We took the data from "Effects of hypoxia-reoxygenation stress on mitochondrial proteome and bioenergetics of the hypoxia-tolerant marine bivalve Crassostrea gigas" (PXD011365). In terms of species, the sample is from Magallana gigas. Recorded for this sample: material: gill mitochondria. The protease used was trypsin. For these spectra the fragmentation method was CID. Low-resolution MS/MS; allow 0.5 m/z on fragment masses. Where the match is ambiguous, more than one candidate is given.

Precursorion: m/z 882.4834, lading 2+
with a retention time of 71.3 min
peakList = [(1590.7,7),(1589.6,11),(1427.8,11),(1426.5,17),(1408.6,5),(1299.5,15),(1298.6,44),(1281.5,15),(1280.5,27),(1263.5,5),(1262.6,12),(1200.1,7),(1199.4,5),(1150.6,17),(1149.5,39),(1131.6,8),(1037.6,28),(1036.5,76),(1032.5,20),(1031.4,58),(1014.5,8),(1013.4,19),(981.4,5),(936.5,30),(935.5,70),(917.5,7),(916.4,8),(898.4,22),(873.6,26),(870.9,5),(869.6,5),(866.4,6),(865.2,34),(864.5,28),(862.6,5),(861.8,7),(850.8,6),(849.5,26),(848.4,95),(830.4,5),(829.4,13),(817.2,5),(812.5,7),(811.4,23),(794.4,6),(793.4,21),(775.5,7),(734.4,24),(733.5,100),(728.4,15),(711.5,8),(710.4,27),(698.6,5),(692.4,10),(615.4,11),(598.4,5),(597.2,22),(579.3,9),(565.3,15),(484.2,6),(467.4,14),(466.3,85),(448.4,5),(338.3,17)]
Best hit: ITISSLLTSDPAVQYR
Confidence: very high
Monoisotopic mass: 1762.9465 Da; Precursor mass error: +3.2 ppm; Share of listed intensity explained: 80%; Measured neutral mass: 1762.952 Da
Peaks accounted for: y2 (338.3); y3 (466.3); y4 (565.3); y6 (733.5); y7 (848.4); y8 (935.5); y9 (1036.5); y10 (1149.5); y11 (1262.6); y14++ (775.5); b6 (615.4); b7 (728.4); b8 (829.4); b9 (916.4); b10 (1031.4); b13 (1298.6); y3-H2O (448.4); y10-H2O (1131.6); b5-H2O (484.2); b6-H2O (597.2); b8-H2O (811.4); b9-H2O (898.4); b10-H2O (1013.4); b13-H2O (1280.5); precursor-H2O++ (873.6); y3 isotope (467.4); b6-H2O isotope (598.4); y6 isotope (734.4); b8-H2O isotope (812.5); y7 isotope (849.5); y8 isotope (936.5); b10-H2O isotope (1014.5); b10 isotope (1032.5); y9 isotope (1037.6); y10 isotope (1150.6); y11 isotope (1263.5); b13-H2O isotope (1281.5); b13 isotope (1299.5)